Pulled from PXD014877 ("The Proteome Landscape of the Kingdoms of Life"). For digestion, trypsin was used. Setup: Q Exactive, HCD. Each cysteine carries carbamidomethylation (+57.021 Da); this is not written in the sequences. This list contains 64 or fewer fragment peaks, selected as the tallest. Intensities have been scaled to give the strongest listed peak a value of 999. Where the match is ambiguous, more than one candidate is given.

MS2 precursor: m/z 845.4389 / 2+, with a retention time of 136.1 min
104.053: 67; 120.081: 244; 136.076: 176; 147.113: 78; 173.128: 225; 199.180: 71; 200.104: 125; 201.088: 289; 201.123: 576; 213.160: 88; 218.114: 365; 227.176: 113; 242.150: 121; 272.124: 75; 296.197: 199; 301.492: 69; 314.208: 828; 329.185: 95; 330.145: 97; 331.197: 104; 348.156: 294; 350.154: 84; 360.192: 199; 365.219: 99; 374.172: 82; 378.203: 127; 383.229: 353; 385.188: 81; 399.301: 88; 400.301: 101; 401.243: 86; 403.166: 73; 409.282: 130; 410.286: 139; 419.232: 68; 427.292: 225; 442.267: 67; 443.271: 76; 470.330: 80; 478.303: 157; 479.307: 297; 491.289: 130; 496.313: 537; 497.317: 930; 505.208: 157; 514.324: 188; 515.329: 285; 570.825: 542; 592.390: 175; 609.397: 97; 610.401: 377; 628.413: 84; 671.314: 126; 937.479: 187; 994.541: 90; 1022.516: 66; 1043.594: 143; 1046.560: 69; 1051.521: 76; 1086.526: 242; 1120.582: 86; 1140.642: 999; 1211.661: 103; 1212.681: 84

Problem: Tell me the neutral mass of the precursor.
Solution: That works out to 1688.863 Da: (m/z − 1.00728) × 2.

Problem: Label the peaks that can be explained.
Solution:
  147.113 y1 +K
  470.330 y4 +PLI
  1043.594 y9
  1140.642 y10 +P
  570.825 y10(2+)
  201.088 b2 +EA
  348.156 b3 +F
  330.145 b3-H2O
  350.154 internal-AFM
  671.314 internal-PPYGQQ
  104.053 M immonium
  120.081 F immonium
  136.076 Y immonium

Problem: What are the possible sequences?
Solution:
* EAFMAPPYGQQPLIK (very high, 99%)

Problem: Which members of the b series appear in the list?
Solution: b2 and b3.

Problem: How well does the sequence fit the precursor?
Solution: The deviation from the calculated m/z of 845.4371 is +2.1 ppm.

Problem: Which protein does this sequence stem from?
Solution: Gamma-secretase subunit PEN-2 (PSENEN, A0A8V0X5P8, Gallus gallus), residues 65 to 79.